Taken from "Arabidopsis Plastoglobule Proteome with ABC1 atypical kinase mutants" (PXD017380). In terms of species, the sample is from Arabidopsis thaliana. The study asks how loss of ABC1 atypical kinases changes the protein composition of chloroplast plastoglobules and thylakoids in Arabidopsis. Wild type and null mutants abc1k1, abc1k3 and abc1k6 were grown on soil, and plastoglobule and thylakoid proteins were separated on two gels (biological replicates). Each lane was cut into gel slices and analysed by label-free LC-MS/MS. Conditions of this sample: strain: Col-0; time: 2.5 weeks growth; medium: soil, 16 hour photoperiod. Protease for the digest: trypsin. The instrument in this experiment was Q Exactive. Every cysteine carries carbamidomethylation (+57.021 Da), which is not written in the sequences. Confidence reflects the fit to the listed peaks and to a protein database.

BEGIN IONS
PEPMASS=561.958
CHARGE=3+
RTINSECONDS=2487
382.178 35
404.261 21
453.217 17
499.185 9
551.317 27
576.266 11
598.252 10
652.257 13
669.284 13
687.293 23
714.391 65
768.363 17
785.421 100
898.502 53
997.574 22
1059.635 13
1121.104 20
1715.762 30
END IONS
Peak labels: 382.178 -> internal AYF | 453.217 -> internal AYFA | 551.317 -> y5+ | 669.284 -> b7-H2O+ | 687.293 -> b7+ | 714.391 -> y6+ | 768.363 -> b8-H2O+ | 785.421 -> y7+ | 898.502 -> y8+ | 997.574 -> y9+
Suggested sequence: GLGDTDQVLAYFAVSK - fairly high
Theoretical neutral mass: 1682.8516 Da
Share of listed intensity explained: 74%
Bonds covered: 5 of 15
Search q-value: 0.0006
Observed mass: 1682.852 Da
Stretches of unproven order: G1-Q7, F12-K16